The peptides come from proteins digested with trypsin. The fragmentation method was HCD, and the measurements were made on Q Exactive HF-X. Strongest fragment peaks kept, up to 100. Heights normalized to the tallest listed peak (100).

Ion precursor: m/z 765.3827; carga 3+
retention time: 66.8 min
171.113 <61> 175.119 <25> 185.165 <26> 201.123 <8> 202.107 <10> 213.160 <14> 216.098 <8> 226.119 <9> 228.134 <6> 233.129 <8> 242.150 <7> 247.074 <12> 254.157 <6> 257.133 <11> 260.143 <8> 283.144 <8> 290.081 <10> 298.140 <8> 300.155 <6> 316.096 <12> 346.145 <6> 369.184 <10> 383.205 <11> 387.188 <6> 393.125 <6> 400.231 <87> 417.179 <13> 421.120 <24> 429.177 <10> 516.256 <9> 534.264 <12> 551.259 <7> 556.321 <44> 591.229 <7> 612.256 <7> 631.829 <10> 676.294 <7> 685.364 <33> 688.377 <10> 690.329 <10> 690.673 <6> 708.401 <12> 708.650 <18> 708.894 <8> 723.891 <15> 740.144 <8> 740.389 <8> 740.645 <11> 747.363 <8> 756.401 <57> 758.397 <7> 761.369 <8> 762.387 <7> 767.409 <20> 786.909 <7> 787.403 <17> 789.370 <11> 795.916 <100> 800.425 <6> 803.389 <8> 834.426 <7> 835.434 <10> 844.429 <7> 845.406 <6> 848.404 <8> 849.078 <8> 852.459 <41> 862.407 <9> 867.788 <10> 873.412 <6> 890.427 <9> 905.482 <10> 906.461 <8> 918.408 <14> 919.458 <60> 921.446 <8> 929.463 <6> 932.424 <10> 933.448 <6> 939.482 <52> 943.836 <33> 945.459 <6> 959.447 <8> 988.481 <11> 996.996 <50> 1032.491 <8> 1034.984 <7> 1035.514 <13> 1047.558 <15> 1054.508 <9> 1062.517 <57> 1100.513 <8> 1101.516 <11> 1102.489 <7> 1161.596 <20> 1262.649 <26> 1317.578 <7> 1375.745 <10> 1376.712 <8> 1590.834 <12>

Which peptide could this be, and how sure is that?
AVMDC(pam)LGSALTNKYAEGVPGAR
Chance of being right: 90%

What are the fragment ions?
171.113  b2+
175.119  y1+
216.098  TN internal
226.119  PGA internal
247.074  MD internal
290.081  DC(pam) internal
346.145  VMD internal
383.205  y4-NH3+
400.231  y4+
417.179  b4+
421.120  MDC(pam) internal
556.321  y6+
591.229  b5+
631.829  y12++
685.364  y7+
688.377  y13++
723.891  y14++
756.401  y8+
758.397  y15-H2O++
767.409  y15++
786.909  y16-H2O++
787.403  y16-NH3++
795.916  y16++
852.459  y17++
919.458  y9+
939.482  y18++
988.481  y19-NH3++
996.996  y19++
1032.491  b10+
1047.558  y10+
1062.517  y20++
1161.596  y11+
1262.649  y12+
1375.745  y13+
1590.834  y16+

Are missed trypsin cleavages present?
The count is 1, after K13.

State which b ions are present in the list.
b2, b4, b5 and b10.